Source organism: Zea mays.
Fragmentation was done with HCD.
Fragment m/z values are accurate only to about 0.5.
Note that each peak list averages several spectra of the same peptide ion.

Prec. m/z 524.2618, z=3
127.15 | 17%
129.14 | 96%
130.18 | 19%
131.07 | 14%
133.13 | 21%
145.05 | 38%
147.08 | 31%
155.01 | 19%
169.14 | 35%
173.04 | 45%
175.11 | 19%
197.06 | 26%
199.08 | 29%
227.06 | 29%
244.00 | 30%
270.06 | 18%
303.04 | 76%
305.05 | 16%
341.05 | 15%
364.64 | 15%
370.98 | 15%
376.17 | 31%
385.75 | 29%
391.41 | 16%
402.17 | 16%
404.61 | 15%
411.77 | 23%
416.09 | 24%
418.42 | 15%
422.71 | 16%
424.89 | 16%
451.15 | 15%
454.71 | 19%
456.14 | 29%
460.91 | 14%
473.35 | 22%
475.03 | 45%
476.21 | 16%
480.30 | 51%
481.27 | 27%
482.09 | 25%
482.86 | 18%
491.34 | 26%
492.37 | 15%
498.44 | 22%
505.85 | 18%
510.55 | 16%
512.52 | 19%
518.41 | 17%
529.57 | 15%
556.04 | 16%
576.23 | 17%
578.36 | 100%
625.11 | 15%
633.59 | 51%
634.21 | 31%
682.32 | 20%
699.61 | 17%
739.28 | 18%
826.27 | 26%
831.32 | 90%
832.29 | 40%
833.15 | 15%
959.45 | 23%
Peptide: ATDQPVKPQDDASAK [firm, 99%]
Modifications: none | Calculated mass: 1569.7635 Da | Explained intensity: 41% | Bond coverage: 8 of 14
Fragment annotation:
* 147.08 = y1+ +K
* 305.05 = y3+ +SA
* 376.17 = y4+ +A
* 491.34 = y5+ +D
* 831.32 = y8+ +PQD
* 959.45 = y9+ +K
* 480.30 = y9++
* 578.36 = y11++ +PV
* 173.04 = b2+ +AT
* 416.09 = b4+ +DQ
* 370.98 = b7++ +PVK
* 634.21 = b12++
* 129.14 = y1-H2O+
* 155.01 = b2-H2O+
* 270.06 = b3-H2O+
* 145.05 = a2+
* 518.41 = precursor-H2O+++
* 832.29 = y8+ M+1